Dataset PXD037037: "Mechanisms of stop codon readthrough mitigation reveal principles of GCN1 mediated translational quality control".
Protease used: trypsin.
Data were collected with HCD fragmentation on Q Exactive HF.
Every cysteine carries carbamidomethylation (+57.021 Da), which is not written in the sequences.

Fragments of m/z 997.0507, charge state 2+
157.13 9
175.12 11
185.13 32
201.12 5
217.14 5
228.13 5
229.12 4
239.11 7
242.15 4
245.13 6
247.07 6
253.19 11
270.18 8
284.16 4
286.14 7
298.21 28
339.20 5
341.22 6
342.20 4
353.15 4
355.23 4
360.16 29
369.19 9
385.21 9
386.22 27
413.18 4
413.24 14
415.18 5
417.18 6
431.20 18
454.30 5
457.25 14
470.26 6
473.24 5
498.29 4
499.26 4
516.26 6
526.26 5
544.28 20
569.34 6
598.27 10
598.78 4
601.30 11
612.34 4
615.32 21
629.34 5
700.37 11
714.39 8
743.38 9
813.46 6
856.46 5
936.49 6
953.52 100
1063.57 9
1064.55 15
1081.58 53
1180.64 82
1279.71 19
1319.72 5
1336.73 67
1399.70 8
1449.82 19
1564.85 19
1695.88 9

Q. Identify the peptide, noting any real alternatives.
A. LAIMDLGVVQPLQGTAPNR, 99%

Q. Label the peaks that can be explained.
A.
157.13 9 a2
175.12 11 y1
185.13 32 b2
201.12 5 int(DL-CO)
217.14 5 int(IM-CO)
228.13 5 int(VQ)
229.12 4 int(DL)
239.11 7 unassigned
242.15 4 int(LQ)
245.13 6 int(IM)
247.07 6 int(MD)
253.19 11 unassigned
270.18 8 int(LGV)
284.16 4 unassigned
286.14 7 int(DLG)
298.21 28 b3
339.20 5 int(QPL)
341.22 6 unassigned
342.20 4 unassigned
353.15 4 unassigned
355.23 4 unassigned
360.16 29 int(IMD)
369.19 9 y3-NH3
385.21 9 int(DLGV)
386.22 27 y3
413.18 4 unassigned
413.24 14 unassigned
415.18 5 unassigned
417.18 6 int(MDLG)
431.20 18 int(AIMD)
454.30 5 unassigned
457.25 14 y4
470.26 6 unassigned
473.24 5 int(IMDL)
498.29 4 unassigned
499.26 4 unassigned
516.26 6 unassigned
526.26 5 unassigned
544.28 20 b5
569.34 6 unassigned
598.27 10 unassigned
598.78 4 unassigned
601.30 11 unassigned
612.34 4 unassigned
615.32 21 y6
629.34 5 unassigned
700.37 11 unassigned
714.39 8 b7
743.38 9 y7
813.46 6 b8
856.46 5 y8
936.49 6 y9-NH3
953.52 100 y9
1063.57 9 y10-H2O
1064.55 15 y10-NH3
1081.58 53 y10
1180.64 82 y11
1279.71 19 y12
1319.72 5 y13-NH3
1336.73 67 y13
1399.70 8 unassigned
1449.82 19 y14
1564.85 19 y15
1695.88 9 y16